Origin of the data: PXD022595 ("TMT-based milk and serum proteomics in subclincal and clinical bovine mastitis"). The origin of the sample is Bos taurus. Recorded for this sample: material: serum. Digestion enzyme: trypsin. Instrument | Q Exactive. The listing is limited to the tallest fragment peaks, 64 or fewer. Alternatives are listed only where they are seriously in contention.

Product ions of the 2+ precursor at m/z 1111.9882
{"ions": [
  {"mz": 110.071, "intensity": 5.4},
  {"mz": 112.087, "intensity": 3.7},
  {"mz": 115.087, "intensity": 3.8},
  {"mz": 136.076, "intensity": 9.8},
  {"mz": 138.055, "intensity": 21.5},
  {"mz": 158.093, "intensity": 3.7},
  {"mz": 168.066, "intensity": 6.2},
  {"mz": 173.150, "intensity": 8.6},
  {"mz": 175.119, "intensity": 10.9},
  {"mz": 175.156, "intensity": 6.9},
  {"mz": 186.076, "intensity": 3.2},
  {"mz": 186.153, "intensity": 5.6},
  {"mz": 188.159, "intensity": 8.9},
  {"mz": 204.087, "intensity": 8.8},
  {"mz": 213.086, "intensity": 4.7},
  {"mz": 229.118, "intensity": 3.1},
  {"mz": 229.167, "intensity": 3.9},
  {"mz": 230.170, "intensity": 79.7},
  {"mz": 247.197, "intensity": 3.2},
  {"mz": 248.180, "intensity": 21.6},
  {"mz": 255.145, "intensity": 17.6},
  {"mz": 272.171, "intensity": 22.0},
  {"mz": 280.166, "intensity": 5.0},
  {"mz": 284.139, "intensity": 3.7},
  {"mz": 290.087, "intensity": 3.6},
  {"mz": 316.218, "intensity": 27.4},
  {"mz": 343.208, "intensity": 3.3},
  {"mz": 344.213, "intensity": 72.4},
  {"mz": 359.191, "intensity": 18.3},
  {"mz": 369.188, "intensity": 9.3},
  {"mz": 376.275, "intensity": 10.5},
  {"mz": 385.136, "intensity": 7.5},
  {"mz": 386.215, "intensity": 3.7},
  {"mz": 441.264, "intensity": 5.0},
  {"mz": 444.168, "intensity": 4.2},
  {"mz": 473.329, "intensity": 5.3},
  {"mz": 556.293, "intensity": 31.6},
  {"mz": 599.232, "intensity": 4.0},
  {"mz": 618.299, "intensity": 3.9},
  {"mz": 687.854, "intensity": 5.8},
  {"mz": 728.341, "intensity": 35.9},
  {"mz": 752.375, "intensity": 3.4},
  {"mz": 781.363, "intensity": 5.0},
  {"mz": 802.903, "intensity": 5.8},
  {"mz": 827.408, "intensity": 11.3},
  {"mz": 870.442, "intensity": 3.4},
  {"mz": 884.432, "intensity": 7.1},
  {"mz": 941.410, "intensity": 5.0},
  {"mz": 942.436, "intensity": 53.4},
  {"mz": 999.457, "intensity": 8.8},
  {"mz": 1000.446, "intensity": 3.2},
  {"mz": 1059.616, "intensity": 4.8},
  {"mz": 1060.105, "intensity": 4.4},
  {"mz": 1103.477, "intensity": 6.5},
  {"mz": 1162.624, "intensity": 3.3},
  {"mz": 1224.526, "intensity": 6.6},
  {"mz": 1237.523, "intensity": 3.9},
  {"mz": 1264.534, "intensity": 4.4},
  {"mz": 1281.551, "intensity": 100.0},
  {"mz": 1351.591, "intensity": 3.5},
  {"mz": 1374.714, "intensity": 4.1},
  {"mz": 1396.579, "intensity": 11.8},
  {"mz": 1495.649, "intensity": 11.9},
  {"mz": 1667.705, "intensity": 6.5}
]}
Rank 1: [+229.1629]-NPDGDVN[+0.9840]GPWC[+57.0215]YTMNPR (0.99)
Elemental formula: C92[13C]4H140N25[15N]O31S2
Calculated monoisotopic mass: 2221.9724 Da
Precursor mass error: -4.7 ppm
Explained intensity: 73%
Source protein: Plasminogen (PLG, P06868)
Taxon: Bos taurus
Measured neutral mass: 2221.962 Da
Residues the ladder does not order: G4-D5, P9-C11, T13-M14
Annotation: {"112.087": "immonium R-NH3", "136.076": "immonium Y", "158.093": "y1-NH3", "175.119": "y1", "213.086": "internal-PD", "230.170": "tag ion", "255.145": "y2-NH3", "272.171": "y2", "284.139": "internal-PW", "316.218": "a1", "344.213": "b1", "369.188": "y3-NH3", "385.136": "internal-PDGD", "386.215": "y3", "441.264": "b2", "444.168": "internal-PWC[+57.0215]", "556.293": "b3", "599.232": "internal-PDGDVN[+0.9840]", "618.299": "y5", "728.341": "b5", "781.363": "y6", "827.408": "b6", "942.436": "b7", "999.457": "b8", "1103.477": "prec-NH3^2", "1224.526": "y9", "1264.534": "y10-NH3", "1281.551": "y10", "1396.579": "y11", "1495.649": "y12", "1667.705": "y14"}